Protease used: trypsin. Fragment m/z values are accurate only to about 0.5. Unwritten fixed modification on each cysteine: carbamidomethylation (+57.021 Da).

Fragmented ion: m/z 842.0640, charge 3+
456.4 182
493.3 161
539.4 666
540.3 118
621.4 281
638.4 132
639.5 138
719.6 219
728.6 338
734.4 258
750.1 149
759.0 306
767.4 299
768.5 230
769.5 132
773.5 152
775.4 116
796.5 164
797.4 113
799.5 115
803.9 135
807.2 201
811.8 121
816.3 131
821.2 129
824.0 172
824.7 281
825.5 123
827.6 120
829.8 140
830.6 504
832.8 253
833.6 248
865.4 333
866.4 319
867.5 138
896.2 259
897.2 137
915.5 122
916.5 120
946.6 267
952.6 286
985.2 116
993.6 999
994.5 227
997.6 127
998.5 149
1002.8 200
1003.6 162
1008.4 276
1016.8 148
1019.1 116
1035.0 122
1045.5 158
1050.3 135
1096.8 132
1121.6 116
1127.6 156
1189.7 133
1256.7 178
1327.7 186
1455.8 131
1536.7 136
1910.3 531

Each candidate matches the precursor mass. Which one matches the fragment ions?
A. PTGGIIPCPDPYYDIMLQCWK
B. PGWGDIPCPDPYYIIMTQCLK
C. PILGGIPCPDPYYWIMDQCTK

Choice A (PTGGIIPCPDPYYDIMLQCWK).

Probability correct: 99%
Explained peaks: y3 at 493.3, y4 at 621.4, y5 at 734.4, y6 at 865.4, y9 at 1256.7, y11 2+ at 759.0, y12 2+ at 816.3, y15 2+ at 993.6, y16 2+ at 1050.3, b6 at 539.4, b8 at 796.5, b15 2+ at 830.6, b16 2+ at 896.2, b17 2+ at 952.6, b18 2+ at 1016.8, b19 2+ at 1096.8, b20 2+ at 1189.7, b6 isotope at 540.3